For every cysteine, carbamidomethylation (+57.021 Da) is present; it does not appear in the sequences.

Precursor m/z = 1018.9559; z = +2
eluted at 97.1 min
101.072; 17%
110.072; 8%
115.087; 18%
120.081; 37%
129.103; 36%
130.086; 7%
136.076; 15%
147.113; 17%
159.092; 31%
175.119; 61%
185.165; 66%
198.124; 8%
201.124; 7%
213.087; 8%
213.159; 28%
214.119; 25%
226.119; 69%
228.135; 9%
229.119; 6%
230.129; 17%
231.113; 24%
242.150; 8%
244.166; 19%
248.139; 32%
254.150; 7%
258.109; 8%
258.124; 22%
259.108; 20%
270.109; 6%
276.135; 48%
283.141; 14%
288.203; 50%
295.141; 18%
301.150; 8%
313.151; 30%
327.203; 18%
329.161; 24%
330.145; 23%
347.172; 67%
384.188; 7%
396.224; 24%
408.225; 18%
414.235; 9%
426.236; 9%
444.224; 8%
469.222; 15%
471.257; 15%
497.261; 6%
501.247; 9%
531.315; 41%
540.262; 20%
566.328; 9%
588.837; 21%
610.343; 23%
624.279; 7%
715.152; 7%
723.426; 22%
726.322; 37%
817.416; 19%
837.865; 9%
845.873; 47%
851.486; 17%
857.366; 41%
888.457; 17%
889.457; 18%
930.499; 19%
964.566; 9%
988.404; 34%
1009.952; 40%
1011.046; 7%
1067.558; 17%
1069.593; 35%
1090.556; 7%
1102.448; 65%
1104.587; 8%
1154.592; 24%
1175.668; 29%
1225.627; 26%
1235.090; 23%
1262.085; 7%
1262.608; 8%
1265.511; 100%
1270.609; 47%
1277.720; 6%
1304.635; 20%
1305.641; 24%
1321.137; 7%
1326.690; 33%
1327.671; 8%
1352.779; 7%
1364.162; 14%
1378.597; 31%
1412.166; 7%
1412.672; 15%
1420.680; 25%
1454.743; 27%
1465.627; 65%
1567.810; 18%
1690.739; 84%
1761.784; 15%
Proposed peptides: {"QFAPQSLYNMMGEAYMR": 0.99}
PTMs: none | Chemical formula: C89H133N23O26S3 | Calculated mass: 2035.8954 Da | Intensity explained: 48% | Organism: Homo sapiens | Observed mass: 2035.897 Da | Order not fixed by the main ion series: Q1-F2, G12-E13, Y15-M16
Annotated peaks:
m/z 175.119: y1
m/z 469.222: y3
m/z 540.262: y4
m/z 726.322: y6
m/z 857.366: y7
m/z 988.404: y8
m/z 1102.448: y9
m/z 1265.511: y10
m/z 1378.597: y11
m/z 1465.627: y12
m/z 1690.739: y14
m/z 845.873: y14++
m/z 1761.784: y15
m/z 276.135: b2
m/z 347.172: b3
m/z 444.224: b4
m/z 258.124: b2-H2O
m/z 259.108: b2-NH3
m/z 329.161: b3-H2O
m/z 330.145: b3-NH3
m/z 101.072: a1
m/z 248.139: a2
m/z 1009.952: precursor-H2O++
m/z 198.124: internal PQ-CO
m/z 201.124: internal SL
m/z 226.119: internal PQ
m/z 258.109: internal GEA
m/z 295.141: internal PQS-H2O
m/z 313.151: internal PQS
m/z 384.188: internal APQS
m/z 426.236: internal PQSL
m/z 120.081: immonium F
m/z 136.076: immonium Y

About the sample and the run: Source species: Homo sapiens. Recorded for this sample: material: bladder tissue; method: LC-MS/MS, Q Exactive HF. The enzyme used for digestion was trypsin. Fragmentation type: HCD.